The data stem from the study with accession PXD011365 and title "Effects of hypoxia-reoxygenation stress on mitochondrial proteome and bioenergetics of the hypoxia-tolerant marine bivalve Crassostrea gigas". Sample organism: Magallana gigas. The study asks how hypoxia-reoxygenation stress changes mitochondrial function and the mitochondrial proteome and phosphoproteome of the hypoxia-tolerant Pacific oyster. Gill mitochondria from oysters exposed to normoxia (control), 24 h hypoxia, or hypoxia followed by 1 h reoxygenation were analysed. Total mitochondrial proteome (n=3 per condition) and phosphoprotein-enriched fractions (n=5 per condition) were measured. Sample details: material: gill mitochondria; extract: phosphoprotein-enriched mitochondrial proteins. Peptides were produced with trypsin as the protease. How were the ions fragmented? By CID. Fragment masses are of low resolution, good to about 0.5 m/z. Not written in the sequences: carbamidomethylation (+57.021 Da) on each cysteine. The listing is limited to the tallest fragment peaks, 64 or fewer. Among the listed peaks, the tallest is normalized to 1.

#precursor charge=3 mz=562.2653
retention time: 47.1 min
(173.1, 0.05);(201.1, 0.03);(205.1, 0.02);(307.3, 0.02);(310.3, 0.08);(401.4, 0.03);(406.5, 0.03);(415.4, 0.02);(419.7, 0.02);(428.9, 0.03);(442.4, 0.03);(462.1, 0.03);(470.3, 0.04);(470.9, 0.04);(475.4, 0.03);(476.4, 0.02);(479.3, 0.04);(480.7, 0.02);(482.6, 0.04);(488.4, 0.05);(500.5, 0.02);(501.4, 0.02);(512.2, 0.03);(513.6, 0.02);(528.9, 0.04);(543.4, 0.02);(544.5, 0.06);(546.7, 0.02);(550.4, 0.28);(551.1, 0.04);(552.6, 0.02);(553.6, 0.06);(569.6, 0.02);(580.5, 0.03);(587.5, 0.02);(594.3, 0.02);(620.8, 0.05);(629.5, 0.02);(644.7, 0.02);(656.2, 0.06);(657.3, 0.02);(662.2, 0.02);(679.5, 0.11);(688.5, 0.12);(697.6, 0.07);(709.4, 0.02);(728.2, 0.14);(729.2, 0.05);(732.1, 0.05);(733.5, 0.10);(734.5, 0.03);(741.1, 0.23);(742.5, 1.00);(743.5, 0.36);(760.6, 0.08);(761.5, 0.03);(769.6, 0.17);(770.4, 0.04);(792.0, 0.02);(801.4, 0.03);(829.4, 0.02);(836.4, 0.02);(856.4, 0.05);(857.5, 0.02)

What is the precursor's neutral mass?
Result 1683.774 Da; calc: (m/z − 1.00728) × 3.

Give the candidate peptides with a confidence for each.
#1 FGSSLHTVQSESDYK: 99%

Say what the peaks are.
310.3 [y2], 428.9 [y7++], 479.3 [b9++], 512.2 [y4], 528.9 [y9++], 587.5 [b11++], 679.5 [b13-H2O++], 688.5 [b13++ or y12-H2O++], 697.6 [y12++], 728.2 [y6], 729.2 [y6 isotope], 741.1 [y13++], 760.6 [y14-H2O++], 769.6 [y14++], 829.4 [b8], 856.4 [y7], 857.5 [y7 isotope]

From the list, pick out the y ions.
y2, y4, y6, y7, y9, y12, y13 and y14.

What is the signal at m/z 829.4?
m/z 829.4 = b8; the first 8 residues (FGSSLHTV), charge 1+.

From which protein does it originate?
MACPF domain-containing protein (A0A8W8IH54), residues 160 to 174 (other genes whose proteins hold it: 6).